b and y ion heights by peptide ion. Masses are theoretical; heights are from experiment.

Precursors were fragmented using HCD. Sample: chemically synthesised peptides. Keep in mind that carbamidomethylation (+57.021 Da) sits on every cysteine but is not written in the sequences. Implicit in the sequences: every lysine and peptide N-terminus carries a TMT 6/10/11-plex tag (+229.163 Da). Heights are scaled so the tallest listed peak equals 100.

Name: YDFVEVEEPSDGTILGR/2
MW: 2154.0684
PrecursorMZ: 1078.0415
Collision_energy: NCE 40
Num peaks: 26
175.119 24 y1
232.140 8 y2
345.224 7 y3
393.234 18 b1
458.309 6 y4
508.260 100 b2
559.356 3 y5
616.378 94 y6
655.329 40 b3
731.405 3 y7
754.397 25 b4
818.437 1 y8
883.440 52 b5
915.489 31 y9
982.508 14 b6
1044.532 8 y10
1111.551 14 b7
1173.575 5 y11
1240.594 10 b8
1272.643 8 y12
1401.686 4 y13
1500.754 3 y14
1539.705 1 b11
1647.822 5 y15
1762.849 1 y16
1980.964 1 b16

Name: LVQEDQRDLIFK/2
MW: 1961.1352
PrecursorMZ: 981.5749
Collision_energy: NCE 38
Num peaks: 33
343.254 83 b1
376.276 59 y1
442.323 49 b2
510.824 2 y6(2+)
523.344 62 y2
549.809 3 b7(2+)
570.381 25 b3
574.853 100 y7(2+)
607.322 18 b8(2+)
632.367 12 y8(2+)
636.428 20 y3
663.864 12 b9(2+)
696.888 2 y9(2+)
699.424 19 b4
720.406 8 b10(2+)
749.512 45 y4
760.917 5 y10(2+)
793.941 7 b11(2+)
810.451 5 y11(2+)
814.451 79 b5
864.539 18 y5
942.509 9 b6
1020.640 4 y6
1098.610 8 b7
1148.699 57 y7
1213.637 28 b8
1263.726 8 y8
1326.721 4 b9
1392.768 5 y9
1439.806 6 b10
1520.827 8 y10
1586.874 4 b11
1619.895 10 y11

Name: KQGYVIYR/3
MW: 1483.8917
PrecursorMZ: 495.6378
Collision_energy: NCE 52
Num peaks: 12
175.119 100 y1
294.218 15 b1(2+)
338.182 22 y2
358.247 24 b2(2+)
386.758 71 b3(2+)
451.266 13 y3
468.289 36 b4(2+)
550.335 5 y4
587.428 7 b1
770.420 9 y6
772.508 5 b3
898.478 5 y7

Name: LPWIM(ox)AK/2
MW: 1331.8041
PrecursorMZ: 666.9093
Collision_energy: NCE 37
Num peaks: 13
343.254 100 b1
354.220 1 y4(2+)
376.276 15 y1
440.307 4 b2
447.313 19 y2
495.786 11 y6(2+)
594.348 11 y3
626.386 10 b3
707.432 8 y4
739.470 9 b4
886.506 1 b5
893.512 3 y5
990.564 19 y6

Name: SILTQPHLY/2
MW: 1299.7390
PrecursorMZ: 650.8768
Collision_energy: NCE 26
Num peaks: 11
295.165 2 y2
430.286 2 b2
432.224 3 y3
503.798 100 b7(2+)
529.277 19 y4
543.370 5 b3
560.340 64 b8(2+)
644.418 7 b4
772.477 48 b5
869.529 1 b6
1006.588 4 b7

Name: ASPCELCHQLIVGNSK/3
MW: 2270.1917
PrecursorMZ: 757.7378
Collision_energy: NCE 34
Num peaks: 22
301.207 5 b1
376.276 11 y1
388.239 10 b2
463.308 10 y2
577.351 11 y3
592.773 28 b8(2+)
612.867 4 y9(2+)
634.372 59 y4
645.323 5 b4
656.802 100 b9(2+)
713.344 53 b10(2+)
733.441 57 y5
769.886 16 b11(2+)
774.365 19 b5
819.421 4 b12(2+)
846.525 26 y6
887.449 15 b6
959.609 18 y7
1047.480 20 b7
1087.667 6 y8
1184.539 3 b8
1224.726 1 y9

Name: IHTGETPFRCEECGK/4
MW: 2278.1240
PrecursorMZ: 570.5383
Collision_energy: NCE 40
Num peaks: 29
240.660 45 b2(2+)
291.184 24 b3(2+)
319.695 28 b4(2+)
343.254 83 b1
376.276 48 y1
384.216 28 b5(2+)
433.297 55 y2
434.740 4 b6(2+)
471.227 3 y9(3+)
480.313 64 b2
581.361 6 b3
584.276 8 y7(2+)
593.328 37 y3
638.382 9 b4
657.810 21 y8(2+)
706.337 100 y9(2+)
714.866 2 b10(2+)
722.370 14 y4
756.860 25 y10(2+)
767.425 12 b5
779.388 3 b11(2+)
821.382 11 y11(2+)
843.909 3 b12(2+)
849.893 22 y12(2+)
851.413 7 y5
868.473 4 b6
900.416 5 y13(2+)
952.435 3 b14(2+)
1011.444 14 y6

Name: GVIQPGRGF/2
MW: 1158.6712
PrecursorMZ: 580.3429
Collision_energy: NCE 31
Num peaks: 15
166.086 4 y1
223.108 10 y2
287.192 9 b1
379.209 2 y3
386.260 22 b2
436.230 1 y4
469.293 57 b7(2+)
497.803 11 b8(2+)
499.344 34 b3
533.283 26 y5
627.403 100 b4
661.342 12 y6
774.426 24 y7
781.477 10 b6
873.494 8 y8

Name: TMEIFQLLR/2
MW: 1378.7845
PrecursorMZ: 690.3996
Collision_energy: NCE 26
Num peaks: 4
175.119 100 y1
331.218 25 b1
591.301 50 b3
704.385 25 b4

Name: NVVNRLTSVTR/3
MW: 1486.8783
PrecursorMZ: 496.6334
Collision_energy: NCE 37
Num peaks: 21
175.119 76 y1
276.167 9 y2
282.161 1 y5(2+)
344.213 34 b1
375.235 10 y3
406.751 27 b5(2+)
416.754 3 y7(2+)
443.282 100 b2
462.267 41 y4
473.775 5 y8(2+)
513.817 11 b7(2+)
523.309 9 y9(2+)
542.350 59 b3
557.333 100 b8(2+)
563.315 84 y5
572.844 22 y10(2+)
606.867 32 b9(2+)
656.393 25 b4
657.391 41 b10(2+)
676.399 58 y6
1113.658 5 b8

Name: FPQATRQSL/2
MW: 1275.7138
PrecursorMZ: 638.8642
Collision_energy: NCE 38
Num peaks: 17
132.102 6 y1
219.134 9 y2
347.193 3 y3
377.239 91 b1
450.749 3 y8(2+)
465.772 18 b6(2+)
474.291 6 b2
503.294 3 y4
529.801 6 b7(2+)
573.317 6 b8(2+)
602.350 18 b3
604.341 6 y5
673.387 18 b4
675.378 9 y6
774.435 9 b5
803.437 6 y7
900.490 100 y8

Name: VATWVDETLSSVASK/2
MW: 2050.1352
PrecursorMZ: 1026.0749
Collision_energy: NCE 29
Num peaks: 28
329.239 72 b1
376.276 46 y1
400.276 54 b2
463.308 54 y2
501.323 73 b3
534.345 79 y3
633.413 26 y4
687.403 73 b4
720.445 30 y5
786.471 83 b5
807.477 74 y6
901.498 100 b6
920.561 38 y7
1021.609 47 y8
1030.541 45 b7
1131.588 30 b8
1150.652 99 y9
1244.672 41 b9
1265.679 74 y10
1331.704 22 b10
1364.747 60 y11
1418.736 7 b11
1517.805 8 b12
1550.826 44 y12
1588.842 33 b13
1651.874 29 y13
1675.874 7 b14
1722.911 54 y14